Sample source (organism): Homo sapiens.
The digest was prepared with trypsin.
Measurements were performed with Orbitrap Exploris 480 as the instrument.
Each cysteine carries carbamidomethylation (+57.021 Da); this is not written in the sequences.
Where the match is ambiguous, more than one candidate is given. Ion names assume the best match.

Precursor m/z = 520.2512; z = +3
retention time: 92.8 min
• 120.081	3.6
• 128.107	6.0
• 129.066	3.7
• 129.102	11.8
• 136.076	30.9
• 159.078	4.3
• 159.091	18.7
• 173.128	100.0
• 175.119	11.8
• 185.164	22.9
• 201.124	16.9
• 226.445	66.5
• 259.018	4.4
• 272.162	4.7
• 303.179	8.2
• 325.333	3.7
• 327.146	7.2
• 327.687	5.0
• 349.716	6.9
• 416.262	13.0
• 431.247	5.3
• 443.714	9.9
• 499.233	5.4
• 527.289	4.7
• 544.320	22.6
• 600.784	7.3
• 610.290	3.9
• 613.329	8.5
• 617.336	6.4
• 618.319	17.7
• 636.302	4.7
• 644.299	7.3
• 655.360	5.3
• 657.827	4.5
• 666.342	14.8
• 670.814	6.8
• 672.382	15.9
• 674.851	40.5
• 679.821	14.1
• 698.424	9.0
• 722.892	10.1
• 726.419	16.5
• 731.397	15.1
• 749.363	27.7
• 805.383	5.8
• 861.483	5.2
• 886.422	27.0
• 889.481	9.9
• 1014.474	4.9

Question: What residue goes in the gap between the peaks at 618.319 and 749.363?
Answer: The residue mass of methionine (M) is 131.040, which matches the gap of 131.044.

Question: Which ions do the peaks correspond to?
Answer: 175.119 y1 +R | 618.319 y6 | 749.363 y7 +M | 886.422 y8 +H | 443.714 y8 2+ | 1014.474 y9 +Q | 600.784 y10 2+ +W | 644.299 y11 2+ +S | 679.821 y12 2+ +A | 201.124 b2 +TV | 272.162 b3 +A | 499.233 y9-NH3 2+ | 670.814 y12-H2O 2+ | 173.128 a2 | 159.078 int AS | 159.091 Imm-W

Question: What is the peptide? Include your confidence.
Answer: TVASWQHMATEAAR
How sure: 0.99
Lower-ranked matches: -
Further peaks fit a co-eluting peptide: VIDRELYQQLQR, charge 3, m/z 520.95; its peaks: 303.179 y2 | 416.262 y3 | 544.320 y4 | 613.329 b5 | 672.382 y5 | 726.419 b6 | 889.481 b7